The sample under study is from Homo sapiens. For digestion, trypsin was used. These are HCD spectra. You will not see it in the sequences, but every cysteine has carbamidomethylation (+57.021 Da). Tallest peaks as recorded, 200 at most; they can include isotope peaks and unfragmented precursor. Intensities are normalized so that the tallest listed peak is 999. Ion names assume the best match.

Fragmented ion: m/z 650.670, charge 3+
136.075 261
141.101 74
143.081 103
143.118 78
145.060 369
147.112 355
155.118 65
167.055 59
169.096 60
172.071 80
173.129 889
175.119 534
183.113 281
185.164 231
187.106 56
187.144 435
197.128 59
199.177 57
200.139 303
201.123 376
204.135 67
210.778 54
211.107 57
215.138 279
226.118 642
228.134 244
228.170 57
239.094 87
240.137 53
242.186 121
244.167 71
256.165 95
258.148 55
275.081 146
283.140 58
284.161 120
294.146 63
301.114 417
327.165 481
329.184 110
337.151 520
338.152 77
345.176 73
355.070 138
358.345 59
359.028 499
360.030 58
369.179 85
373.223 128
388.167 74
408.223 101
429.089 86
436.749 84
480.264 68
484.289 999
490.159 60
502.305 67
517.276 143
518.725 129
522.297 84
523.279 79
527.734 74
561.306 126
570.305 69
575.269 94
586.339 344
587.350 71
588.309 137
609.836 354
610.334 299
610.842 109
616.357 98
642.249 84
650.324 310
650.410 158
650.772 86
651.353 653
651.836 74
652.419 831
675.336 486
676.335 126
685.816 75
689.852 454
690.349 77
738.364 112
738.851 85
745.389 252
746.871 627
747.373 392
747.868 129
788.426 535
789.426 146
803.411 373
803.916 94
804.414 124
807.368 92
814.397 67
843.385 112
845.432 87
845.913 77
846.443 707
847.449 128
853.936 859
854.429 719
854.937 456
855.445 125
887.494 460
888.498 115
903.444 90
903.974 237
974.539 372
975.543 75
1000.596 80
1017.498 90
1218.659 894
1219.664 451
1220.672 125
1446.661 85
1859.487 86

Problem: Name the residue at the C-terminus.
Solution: Arginine [R].

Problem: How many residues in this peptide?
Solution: 16 amino acid residues.

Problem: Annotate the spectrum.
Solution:
- y1, 175.12
- y4, 502.31
- y5, 616.36
- y6, 745.39
- y7, 846.44
- y8, 974.54
- y9++, 561.31
- y10, 1218.66
- y10++, 609.84
- y11++, 689.85
- y12++, 746.87
- y13++, 803.41
- y14++, 853.94
- b1, 145.06
- b3, 345.18
- y12-NH3++, 738.36
- y14-NH3++, 845.43
- b2-H2O, 226.12
- b3-H2O, 327.17
- int. TIN, 329.18
- int. PFK, 373.22
- int. INC, 388.17
- y10++ 13C, 610.33
- y10++ 13C2, 610.84
- y11++ 13C, 690.35
- y12++ 13C, 747.37
- y12++ 13C2, 747.87
- y13++ 13C, 803.92
- y13++ 13C2, 804.41
- y7 13C, 847.45
- y8 13C, 975.54
- y10 13C, 1219.66
- y10 13C2, 1220.67

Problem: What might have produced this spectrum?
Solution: [+43.0058]-TVTINCPFKTENAQKR (confidence 99%)